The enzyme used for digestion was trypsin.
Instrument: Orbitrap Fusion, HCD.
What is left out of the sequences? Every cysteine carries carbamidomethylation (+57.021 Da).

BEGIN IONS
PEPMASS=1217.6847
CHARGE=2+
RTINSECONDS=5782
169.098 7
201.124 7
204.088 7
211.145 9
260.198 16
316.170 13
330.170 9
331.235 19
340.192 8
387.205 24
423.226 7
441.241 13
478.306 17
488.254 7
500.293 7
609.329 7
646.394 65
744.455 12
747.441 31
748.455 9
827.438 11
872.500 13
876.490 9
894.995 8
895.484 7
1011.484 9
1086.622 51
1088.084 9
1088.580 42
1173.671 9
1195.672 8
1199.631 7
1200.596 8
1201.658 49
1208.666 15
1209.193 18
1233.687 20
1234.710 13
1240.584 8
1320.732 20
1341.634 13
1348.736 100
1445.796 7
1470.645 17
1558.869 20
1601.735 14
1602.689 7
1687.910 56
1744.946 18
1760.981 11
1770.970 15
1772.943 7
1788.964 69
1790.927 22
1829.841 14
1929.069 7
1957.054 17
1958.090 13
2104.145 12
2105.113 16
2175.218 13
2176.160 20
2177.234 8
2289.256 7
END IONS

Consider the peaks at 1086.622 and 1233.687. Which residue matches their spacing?
The peaks are 147.065 apart, matching phenylalanine (F) with residue mass 147.068.

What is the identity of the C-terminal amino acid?
Residue: lysine (K).

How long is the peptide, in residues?
21 residues.

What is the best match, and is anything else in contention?
VRELFVQSEIFPLETPAFAIK
Estimated confidence: near certain

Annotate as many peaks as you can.
1348.736 b11; 1788.964 b15; 646.394 y6; 1687.910 b14; 1086.622 y10; 1201.658 b10; 1088.580 b9; 747.441 y7; 387.205 internal-PAFA; 1233.687 y11; 1320.732 a11; 1558.869 b13; 331.235 y3; 478.306 y4; 1957.054 b17; 260.198 y2; 1770.970 b15-H2O; 1208.666 prec-H2O(2+); 316.170 internal-PAF; 872.500 b7; 2104.145 b18; 744.455 b6; 876.490 y8; 1173.671 a10; 330.170 internal-SEI; 211.145 internal-PL; 1088.084 b19(2+); 894.995 b15(2+); 895.484 y16(2+); 500.293 internal-PAFAI; 169.098 internal-PA; 1772.943 y16-NH3; 1929.069 a17; 609.329 internal-PLETPA; 1445.796 b12